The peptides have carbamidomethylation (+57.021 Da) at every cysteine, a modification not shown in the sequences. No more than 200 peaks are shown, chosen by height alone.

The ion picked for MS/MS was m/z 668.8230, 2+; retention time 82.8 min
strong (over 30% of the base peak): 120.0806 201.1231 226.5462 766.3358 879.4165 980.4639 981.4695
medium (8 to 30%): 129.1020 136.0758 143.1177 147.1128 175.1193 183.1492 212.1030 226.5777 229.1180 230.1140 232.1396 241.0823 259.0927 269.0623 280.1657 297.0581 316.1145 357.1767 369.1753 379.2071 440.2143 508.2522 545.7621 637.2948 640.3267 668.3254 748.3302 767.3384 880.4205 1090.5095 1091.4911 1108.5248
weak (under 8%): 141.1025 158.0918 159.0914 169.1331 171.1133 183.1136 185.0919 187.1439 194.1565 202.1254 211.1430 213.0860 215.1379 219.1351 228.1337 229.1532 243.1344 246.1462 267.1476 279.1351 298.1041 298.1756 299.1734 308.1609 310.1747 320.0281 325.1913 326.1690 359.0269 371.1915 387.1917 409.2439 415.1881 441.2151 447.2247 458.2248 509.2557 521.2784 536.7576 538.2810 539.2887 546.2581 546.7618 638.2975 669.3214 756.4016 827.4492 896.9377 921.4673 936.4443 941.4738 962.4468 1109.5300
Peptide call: DLQTIEEEFGR 99%
Elemental formula: C57H89N15O22
Precursor error: +0.6 ppm
Matched intensity: 61%
Bonds covered: 9 of 10
From protein: Ornithine carbamoyltransferase (argF, A0ABX5QQI8)
Position in protein: 142-152
Species: Fervidobacterium changbaicum
Residues whose order the peaks leave open: D1-L2
Fragment matches: 120.08 imm. F, 158.09 y1-NH3+, 175.12 y1+, 187.14 int TI-CO, 201.12 a2+, 202.13 a2+ M+1, 212.10 int QT-H2O, 215.14 int TI, 229.12 b2+, 230.11 int QT, 232.14 y2+, 241.08 int EE-H2O, 243.13 int IE, 259.09 int EE, 357.18 b3+, 379.21 y3+, 440.21 y7++, 458.22 b4+, 508.25 y4+, 509.26 y4+ M+1, 545.76 y9-H2O++, 637.29 y5+, 638.30 y5+ M+1, 748.33 y6-H2O+, 766.34 y6+, 767.34 y6+ M+1, 879.42 y7+, 880.42 y7+ M+1, 962.45 y8-H2O+, 980.46 y8+, 981.47 y8+ M+1, 1090.51 y9-H2O+, 1091.49 y9-NH3+, 1108.52 y9+, 1109.53 y9+ M+1

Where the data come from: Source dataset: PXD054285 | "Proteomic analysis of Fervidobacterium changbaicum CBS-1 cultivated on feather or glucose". Sample origin: Fervidobacterium changbaicum. Conditions of this sample: strain: CBS-1; genome: CP026721. Peptides were produced with trypsin as the protease. Measurements were performed with Orbitrap Exploris 480 as the instrument.